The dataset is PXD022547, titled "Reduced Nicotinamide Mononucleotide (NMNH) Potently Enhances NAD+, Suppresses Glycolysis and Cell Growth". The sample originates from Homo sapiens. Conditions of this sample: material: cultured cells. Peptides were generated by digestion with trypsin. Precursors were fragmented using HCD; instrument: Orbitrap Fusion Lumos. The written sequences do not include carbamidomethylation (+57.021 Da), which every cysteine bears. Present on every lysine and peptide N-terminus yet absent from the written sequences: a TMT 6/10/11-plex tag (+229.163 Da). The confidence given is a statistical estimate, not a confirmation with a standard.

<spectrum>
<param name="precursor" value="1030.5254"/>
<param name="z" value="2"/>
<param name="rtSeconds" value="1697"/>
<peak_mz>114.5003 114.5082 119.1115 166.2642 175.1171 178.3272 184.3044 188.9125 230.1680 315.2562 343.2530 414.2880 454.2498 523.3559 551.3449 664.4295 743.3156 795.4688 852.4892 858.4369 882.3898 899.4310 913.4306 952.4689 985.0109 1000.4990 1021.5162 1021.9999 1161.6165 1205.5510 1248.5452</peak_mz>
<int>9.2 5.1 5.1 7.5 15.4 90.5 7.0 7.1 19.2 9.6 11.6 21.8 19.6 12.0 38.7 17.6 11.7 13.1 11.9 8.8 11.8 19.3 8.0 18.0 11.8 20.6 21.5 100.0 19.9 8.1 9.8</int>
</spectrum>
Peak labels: 175.1171 y1, 454.2498 y4, 743.3156 y6, 899.4310 y7, 343.2530 b1, 414.2880 b2, 551.3449 b3, 664.4295 b4, 795.4688 b5, 852.4892 b6, 1161.6165 b9, 882.3898 y7-NH3, 1248.5452 y11-NH3, 315.2562 a1, 523.3559 a3, 1021.5162 p-H2O++, 1021.9999 p-NH3++, 230.1680 tag ion
Candidate: IAHIMGPPDRCEHAAR
Estimated probability: 99%
PTMs: only the fixed ones
Molecular formula: C84[13C]4H143N28[15N]O24S2
Error: -2.1 ppm
Explained intensity: 65%
Bonds covered: 10 of 15
From protein: Far upstream element-binding protein 2 (KHSRP, Q92945)
Location: 369-384
Neutral mass: 2059.036 Da
Stretches of unproven order: P7-D9, C11-E12, H13-A15